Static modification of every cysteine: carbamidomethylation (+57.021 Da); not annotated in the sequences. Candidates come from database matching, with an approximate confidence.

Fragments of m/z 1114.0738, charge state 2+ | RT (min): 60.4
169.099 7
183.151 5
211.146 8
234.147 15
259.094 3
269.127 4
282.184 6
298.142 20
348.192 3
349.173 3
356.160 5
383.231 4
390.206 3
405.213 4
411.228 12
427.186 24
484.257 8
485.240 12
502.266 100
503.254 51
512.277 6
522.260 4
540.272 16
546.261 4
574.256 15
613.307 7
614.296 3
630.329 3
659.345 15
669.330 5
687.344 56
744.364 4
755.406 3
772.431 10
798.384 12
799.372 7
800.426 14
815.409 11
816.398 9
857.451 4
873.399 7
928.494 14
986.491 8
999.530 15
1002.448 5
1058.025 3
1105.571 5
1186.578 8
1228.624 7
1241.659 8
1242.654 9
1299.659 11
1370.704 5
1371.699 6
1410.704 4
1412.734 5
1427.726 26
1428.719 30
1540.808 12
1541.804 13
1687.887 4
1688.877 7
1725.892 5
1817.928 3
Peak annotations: 234.147 = y2 +SK, 348.192 = y3 +N, 405.213 = y4 +G, 502.266 = y5 +P, 630.329 = y6 +Q, 815.409 = y8 +QG, 928.494 = y9 +L, 999.530 = y10 +A, 1241.659 = y12 +EL, 1370.704 = y13 +E, 1427.726 = y14 +G, 1687.887 = y16 +FL, 211.146 = b2 +LP, 282.184 = b3 +A, 411.228 = b4 +E, 540.272 = b5 +E, 687.344 = b6 +F, 800.426 = b7 +L, 857.451 = b8 +G, 986.491 = b9 +E, 1228.624 = b11 +EL, 1299.659 = b12 +A, 1412.734 = b13 +L, 1540.808 = b14 +Q, 1725.892 = b16 +GQ, 484.257 = y5-H2O, 485.240 = y5-NH3, 613.307 = y6-NH3, 798.384 = y8-NH3, 1410.704 = y14-NH3, 522.260 = b5-H2O, 669.330 = b6-H2O, 183.151 = a2, 383.231 = a4, 512.277 = a5, 659.345 = a6, 772.431 = a7, 1105.571 = precursor-NH3++, 169.099 = internal PA, 259.094 = internal EE, 269.127 = internal PGN, 298.142 = internal PAE, 356.160 = internal PGNS, 390.206 = internal EFL, 427.186 = internal PAEE, 574.256 = internal PAEEF, 1242.654 = y12 isotope, 1371.699 = y13 isotope, 1428.719 = y14 isotope, 1541.804 = b14 isotope, 1688.877 = y16 isotope
Suggested sequence: LPAEEFLGEELALQGQPGNSK
Estimated confidence: 99%
Mods: none | Theoretical neutral mass: 2226.1168 Da | Explained intensity: 85% | Backbone bonds with an ion: 17 of 20 | Source protein: Zinc finger and BTB domain-containing protein 39 (ZBTB39, O15060) | Position in protein: 584-604 | Observed mass: 2226.133 Da | Residues whose order the peaks leave open: L1-P2, E10-L11, S20-K21

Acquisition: Species sampled: Homo sapiens. enzyme=trypsin. Acquired with HCD fragmentation.